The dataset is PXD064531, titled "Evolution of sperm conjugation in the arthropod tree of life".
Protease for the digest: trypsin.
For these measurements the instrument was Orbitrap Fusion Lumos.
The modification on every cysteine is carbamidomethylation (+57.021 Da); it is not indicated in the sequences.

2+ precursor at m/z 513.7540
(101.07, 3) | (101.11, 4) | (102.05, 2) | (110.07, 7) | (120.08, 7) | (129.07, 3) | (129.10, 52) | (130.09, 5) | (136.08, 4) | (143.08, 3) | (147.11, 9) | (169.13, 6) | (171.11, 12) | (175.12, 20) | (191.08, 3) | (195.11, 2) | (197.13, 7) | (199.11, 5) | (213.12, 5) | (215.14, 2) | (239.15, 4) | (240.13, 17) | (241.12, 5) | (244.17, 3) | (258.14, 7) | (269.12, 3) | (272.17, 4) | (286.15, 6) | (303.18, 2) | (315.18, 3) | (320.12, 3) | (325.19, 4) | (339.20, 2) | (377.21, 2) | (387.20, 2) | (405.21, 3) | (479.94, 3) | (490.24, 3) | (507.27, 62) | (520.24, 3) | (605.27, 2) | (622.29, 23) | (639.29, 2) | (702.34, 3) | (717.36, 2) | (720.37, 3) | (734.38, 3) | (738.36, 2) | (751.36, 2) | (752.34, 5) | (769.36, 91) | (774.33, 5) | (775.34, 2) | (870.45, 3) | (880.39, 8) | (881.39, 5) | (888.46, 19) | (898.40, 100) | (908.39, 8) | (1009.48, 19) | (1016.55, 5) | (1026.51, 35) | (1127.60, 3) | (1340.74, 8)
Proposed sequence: KEFDGFQR [secure, 99%]
Calculated mass: 1025.4930 Da | Intensity explained: 57% | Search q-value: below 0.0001 | Order taken from the database: G5-F6
Assignments:
175.12  y1
303.18  y2
507.27  y4
622.29  y5
769.36  y6
898.40  y7
258.14  b2
405.21  b3
520.24  b4
286.15  y2-NH3
490.24  y4-NH3
605.27  y5-NH3
752.34  y6-NH3
880.39  y7-H2O
881.39  y7-NH3
240.13  b2-H2O
241.12  b2-NH3
387.20  b3-H2O
101.11  a1
320.12  internal FDG
102.05  E immonium
120.08  F immonium